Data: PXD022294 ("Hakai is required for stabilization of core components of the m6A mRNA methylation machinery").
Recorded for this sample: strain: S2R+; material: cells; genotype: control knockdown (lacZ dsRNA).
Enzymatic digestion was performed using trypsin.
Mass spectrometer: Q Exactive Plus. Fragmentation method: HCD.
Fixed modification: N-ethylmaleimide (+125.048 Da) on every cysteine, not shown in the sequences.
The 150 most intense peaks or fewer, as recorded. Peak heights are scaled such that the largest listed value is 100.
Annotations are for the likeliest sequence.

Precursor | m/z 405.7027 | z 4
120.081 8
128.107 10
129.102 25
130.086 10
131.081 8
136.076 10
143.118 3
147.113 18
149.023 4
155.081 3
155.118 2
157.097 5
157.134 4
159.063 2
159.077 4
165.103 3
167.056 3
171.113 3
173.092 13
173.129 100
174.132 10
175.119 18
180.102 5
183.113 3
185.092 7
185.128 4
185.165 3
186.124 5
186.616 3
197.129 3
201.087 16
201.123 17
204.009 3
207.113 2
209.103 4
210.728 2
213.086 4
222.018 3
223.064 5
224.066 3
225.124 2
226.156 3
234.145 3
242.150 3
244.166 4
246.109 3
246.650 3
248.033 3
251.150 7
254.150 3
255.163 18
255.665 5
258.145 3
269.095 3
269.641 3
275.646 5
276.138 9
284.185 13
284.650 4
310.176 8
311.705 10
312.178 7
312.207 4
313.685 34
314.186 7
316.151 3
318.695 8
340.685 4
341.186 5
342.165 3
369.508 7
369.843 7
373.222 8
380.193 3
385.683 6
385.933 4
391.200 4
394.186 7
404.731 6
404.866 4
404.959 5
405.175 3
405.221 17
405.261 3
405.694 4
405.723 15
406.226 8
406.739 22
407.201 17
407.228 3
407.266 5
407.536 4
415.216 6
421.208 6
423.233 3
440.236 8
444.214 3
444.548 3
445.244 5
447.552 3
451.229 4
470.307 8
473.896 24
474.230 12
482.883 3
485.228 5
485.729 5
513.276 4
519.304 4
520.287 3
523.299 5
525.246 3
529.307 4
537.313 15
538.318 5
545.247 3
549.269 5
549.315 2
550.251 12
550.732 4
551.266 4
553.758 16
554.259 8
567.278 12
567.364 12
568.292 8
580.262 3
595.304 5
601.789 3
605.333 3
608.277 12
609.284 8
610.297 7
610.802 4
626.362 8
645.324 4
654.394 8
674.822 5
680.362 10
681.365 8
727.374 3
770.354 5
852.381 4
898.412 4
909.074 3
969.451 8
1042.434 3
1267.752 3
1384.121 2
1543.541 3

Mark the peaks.
175.12 is y1+ +R | 312.18 is y2+ +H | 440.24 is y3+ +Q | 568.29 is y4+ +Q | 284.65 is y4++ | 342.17 is y5++ +D | 770.35 is y6+ +S | 385.68 is y6++ | 898.41 is y7+ +Q | 969.45 is y8+ +A | 485.23 is y8++ | 553.76 is y9++ +H | 369.51 is y9+++ | 610.30 is y10++ +L | 674.82 is y11++ +E | 473.90 is y12+++ +A | 201.12 is b2+ +SI | 551.27 is y4-NH3+ | 276.14 is y4-NH3++ | 545.25 is y9-NH3++ | 601.79 is y10-NH3++ | 183.11 is b2-H2O+ | 254.15 is b3-H2O+ | 173.13 is a2+ | 244.17 is a3+ | 380.19 is int(ELH) | 394.19 is int(QQH) | 451.23 is int(AELH) | 174.13 is a2+ 13C | 369.84 is y9+++ 13C | 474.23 is y12+++ 13C | 485.73 is y8++ 13C | 554.26 is y9++ 13C | 610.80 is y10++ 13C

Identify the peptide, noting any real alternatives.
SIAELHAQSDQQHR - 99%

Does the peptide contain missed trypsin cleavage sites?
No, none.

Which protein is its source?
ATP-dependent chromatin assembly factor large subunit (Acf, Q9V9T4), residues 608 to 621.

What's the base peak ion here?
m/z 173.129 is labelled a2+, which refers to the first 2 residues (SI), charge 1+, minus CO.

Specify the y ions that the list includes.
y1, y2, y3, y4, y5, y6, y7, y8, y9, y10, y11 and y12.